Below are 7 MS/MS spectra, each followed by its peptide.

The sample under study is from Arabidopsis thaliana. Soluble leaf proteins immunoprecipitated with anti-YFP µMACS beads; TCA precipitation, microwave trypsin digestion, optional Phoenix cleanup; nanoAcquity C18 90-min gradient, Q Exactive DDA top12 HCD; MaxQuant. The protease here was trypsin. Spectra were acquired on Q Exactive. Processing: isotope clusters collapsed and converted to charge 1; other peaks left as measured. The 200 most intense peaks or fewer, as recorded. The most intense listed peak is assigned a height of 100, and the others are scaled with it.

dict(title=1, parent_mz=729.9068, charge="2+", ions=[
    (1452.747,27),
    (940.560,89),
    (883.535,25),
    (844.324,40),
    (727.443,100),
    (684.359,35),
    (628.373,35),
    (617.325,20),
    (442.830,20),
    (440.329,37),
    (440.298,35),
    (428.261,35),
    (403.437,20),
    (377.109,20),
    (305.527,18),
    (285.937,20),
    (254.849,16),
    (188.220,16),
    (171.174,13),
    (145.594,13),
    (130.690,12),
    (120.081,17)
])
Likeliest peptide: VNTGFGGVVLSPVGR - probable, 90%
Bonds covered: 5 of 14
Order taken from the database: V1-F5, G7-V8, L10-S11, P12-R15
Assigned peaks: 428.261 y4, 628.373 y6 +LS, 727.443 y7 +V, 883.535 y9 +GV, 940.560 y10 +G, 120.081 Imm-F

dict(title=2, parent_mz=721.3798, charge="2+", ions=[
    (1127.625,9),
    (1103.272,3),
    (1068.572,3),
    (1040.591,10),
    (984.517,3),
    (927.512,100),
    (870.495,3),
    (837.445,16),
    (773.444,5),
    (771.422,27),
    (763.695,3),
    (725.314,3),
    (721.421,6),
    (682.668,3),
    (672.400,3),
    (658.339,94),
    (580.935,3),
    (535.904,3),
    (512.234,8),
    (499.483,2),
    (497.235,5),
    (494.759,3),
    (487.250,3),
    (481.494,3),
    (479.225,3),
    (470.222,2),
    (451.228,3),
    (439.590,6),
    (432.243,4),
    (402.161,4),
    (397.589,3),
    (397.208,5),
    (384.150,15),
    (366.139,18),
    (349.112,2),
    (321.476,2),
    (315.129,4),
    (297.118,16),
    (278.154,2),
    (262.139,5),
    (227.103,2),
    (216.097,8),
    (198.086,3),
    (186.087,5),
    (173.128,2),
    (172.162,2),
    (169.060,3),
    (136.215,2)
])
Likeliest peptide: EGQSIGVIPEGIDK - secure, 99%
Bonds covered: 8 of 13
Order taken from the database: E1-Q3, P9-E10, G11-I12, D13-K14
Assigned peaks: 262.139 y2 +DK, 432.243 y4 +GI, 658.339 y6 +PE, 771.422 y7 +I, 870.495 y8 +V, 927.512 y9 +G, 1040.591 y10 +I, 1127.625 y11 +S, 315.129 b3 +EGQ, 402.161 b4 +S, 169.060 b2-H2O, 297.118 b3-H2O, 384.150 b4-H2O, 497.235 b5-H2O, 186.087 int GQ, 198.086 int QS-H2O, 216.097 int QS, 227.103 int PE, 397.208 int IPEG, 512.234 int PEGID

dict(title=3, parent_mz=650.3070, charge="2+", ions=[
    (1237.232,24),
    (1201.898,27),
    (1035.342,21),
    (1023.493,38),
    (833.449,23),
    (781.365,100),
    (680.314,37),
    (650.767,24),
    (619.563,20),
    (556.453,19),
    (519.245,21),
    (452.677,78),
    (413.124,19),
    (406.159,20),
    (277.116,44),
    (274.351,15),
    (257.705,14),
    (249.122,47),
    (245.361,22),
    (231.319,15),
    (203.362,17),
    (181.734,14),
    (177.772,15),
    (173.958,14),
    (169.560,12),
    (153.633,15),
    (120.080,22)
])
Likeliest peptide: FEELTSSTGSNK - probable, 90%
Bonds covered: 4 of 11
Order taken from the database: F1-E2, S6-K12
Assigned peaks: 680.314 y7, 781.365 y8 +T, 1023.493 y10 +EL, 277.116 b2 +FE, 406.159 b3 +E, 519.245 b4 +L, 249.122 a2, 120.080 Imm-F

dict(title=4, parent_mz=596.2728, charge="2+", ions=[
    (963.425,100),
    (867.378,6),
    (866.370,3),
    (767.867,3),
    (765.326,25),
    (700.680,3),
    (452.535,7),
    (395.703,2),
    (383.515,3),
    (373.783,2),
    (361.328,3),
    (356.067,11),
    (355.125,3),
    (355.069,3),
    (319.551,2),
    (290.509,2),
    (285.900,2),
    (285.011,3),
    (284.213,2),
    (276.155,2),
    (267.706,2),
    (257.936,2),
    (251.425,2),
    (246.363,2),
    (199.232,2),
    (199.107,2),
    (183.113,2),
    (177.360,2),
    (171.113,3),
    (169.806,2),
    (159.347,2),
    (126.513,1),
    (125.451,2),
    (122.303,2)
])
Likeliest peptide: LDPTSSEGEEK - probable, 90%
Bonds covered: 4 of 10
Order taken from the database: L1-D2, S5-E9, E10-K11
Assigned peaks: 276.155 y2 +EK, 765.326 y7, 866.370 y8 +T, 963.425 y9 +P, 171.113 int PT-CO, 199.107 int PT

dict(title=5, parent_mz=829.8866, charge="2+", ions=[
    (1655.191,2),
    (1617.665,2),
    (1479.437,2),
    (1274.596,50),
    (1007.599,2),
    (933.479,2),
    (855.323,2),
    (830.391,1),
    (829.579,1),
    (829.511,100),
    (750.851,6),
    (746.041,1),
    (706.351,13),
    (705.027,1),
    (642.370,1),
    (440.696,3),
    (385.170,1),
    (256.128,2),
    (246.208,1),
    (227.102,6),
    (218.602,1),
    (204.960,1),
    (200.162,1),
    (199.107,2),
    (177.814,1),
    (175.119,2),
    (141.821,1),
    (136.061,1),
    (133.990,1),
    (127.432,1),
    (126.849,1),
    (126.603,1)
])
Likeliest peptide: TGPEPEDVQPTFADR - probable, 90%
Bonds covered: 6 of 14
Order taken from the database: T1-G2, P5-D7, V8-Q9, P10-D14
Assigned peaks: 175.119 y1 +R, 706.351 y6, 933.479 y8 +VQ, 1274.596 y11 +PED, 750.851 y13++ +PE, 256.128 b3 +TGP, 385.170 b4 +E, 199.107 int PT, 227.102 int PE

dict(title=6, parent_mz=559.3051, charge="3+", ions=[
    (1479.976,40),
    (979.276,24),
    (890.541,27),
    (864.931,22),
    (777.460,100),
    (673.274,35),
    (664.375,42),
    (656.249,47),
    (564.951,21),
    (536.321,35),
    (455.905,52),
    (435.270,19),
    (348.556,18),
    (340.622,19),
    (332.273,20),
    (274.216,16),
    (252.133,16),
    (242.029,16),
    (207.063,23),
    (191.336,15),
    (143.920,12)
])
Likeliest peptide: SNEEAAAILIQTIFR - probable, 90%
Bonds covered: 6 of 14
Order taken from the database: S1-A7, I13-R15
Assigned peaks: 435.270 y3 +IFR, 536.321 y4 +T, 664.375 y5 +Q, 777.460 y6 +I, 890.541 y7 +L, 673.274 b7, 656.249 b7-NH3

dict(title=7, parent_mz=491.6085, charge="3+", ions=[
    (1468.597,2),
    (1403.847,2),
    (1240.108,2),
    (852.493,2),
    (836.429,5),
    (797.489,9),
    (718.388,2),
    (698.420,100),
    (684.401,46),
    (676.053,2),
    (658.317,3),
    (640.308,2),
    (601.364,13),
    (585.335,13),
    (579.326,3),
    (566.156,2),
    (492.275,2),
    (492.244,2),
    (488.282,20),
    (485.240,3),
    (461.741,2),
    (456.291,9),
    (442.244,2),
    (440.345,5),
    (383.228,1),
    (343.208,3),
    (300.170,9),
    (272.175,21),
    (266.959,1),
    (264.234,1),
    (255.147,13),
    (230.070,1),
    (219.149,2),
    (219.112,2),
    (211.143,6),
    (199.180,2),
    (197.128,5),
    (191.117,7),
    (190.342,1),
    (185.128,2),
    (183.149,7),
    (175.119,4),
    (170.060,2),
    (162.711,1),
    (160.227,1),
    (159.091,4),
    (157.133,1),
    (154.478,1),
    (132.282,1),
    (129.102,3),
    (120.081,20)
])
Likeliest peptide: AFSSSPVVPLAIER - probable, 90%
Bonds covered: 6 of 13
Order taken from the database: A1-F2, S3-V7, A11-E13
Assigned peaks: 175.119 y1 +R, 488.282 y4 +AIE, 601.364 y5 +L, 698.420 y6 +P, 797.489 y7 +V, 219.112 b2 +AF, 658.317 b7-H2O, 191.117 a2, 157.133 int LA-CO, 183.149 int PL-CO, 185.128 int LA, 197.128 int PV, 211.143 int PL, 383.228 int SPVV, 120.081 Imm-F